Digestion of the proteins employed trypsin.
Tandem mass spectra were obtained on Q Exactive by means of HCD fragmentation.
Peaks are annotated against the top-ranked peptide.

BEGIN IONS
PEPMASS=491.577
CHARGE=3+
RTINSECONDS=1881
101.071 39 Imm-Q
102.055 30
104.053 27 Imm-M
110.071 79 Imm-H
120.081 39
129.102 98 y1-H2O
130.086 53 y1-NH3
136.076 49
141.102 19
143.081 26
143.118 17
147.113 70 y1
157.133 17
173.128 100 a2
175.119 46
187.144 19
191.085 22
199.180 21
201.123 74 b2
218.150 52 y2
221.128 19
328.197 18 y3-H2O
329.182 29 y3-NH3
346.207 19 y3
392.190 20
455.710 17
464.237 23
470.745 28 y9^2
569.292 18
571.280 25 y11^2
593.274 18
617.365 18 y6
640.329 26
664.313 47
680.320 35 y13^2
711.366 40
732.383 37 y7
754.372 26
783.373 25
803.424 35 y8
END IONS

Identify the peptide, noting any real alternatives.
LSMSNHADGTIQAK [very strong]

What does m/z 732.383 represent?
The ion y7 accounts for m/z 732.383: the last 7 residues (DGTIQAK), charge 1+.

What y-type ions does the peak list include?
y1, y2, y3, y6, y7, y8, y9, y11 and y13.

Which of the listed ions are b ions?
b2.

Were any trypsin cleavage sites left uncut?
Zero missed sites.